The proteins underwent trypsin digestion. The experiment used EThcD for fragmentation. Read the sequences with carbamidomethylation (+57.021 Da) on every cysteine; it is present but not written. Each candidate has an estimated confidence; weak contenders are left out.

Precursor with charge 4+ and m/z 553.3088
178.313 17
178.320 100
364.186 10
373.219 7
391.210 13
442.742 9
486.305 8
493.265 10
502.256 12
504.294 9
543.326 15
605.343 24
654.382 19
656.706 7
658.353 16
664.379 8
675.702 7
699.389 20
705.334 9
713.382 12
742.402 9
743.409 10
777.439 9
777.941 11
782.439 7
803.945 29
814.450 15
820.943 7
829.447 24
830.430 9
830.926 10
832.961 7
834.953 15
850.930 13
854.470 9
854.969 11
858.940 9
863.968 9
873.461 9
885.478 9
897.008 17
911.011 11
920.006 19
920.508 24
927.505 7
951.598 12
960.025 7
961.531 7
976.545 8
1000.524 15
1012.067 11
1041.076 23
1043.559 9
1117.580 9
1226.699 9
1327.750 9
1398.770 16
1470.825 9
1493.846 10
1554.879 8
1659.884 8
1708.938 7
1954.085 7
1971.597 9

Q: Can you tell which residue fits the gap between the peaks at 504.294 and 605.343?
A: Gap: 101.049 | Match: threonine (T) | Residue mass: 101.048

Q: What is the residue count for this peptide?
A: 21 residues.

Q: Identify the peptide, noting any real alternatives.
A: GGGALLGDRWILTAAHTLYPK
Confidence: strong, 85%
Alternatives: GGGALLGDRWILTAAHTIYPK - very weak, 10%
The sequence fits with Ile and with Leu.

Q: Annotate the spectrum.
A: c16²⁺ 803.945 | z16²⁺ iso1 920.508 | z5 605.343 | c20²⁺ 1041.076 | z12²⁺ 699.389 | z16²⁺ 920.006 | c8 658.353 | c9 814.450 | c7 543.326 | c10 1000.524 | z14²⁺ 834.953 | z3 391.210 | c17²⁺ iso1 854.969 | c18²⁺ 911.011 | z13²⁺ iso1 777.941 | z18²⁺ 1012.067 | z6+H 743.409 | z9²⁺ 493.265 | z4 504.294 | z13²⁺ 777.439 | z8²⁺ 442.742 | c12 1226.699 | z6 742.402 | c17²⁺ 854.470 | z8+H 885.478 | c13 1327.750 | c6 486.305 | c13²⁺ 664.379 | z17²⁺ 976.545 | z13+H 1554.879 | y17³⁺ 656.706 | c5 373.219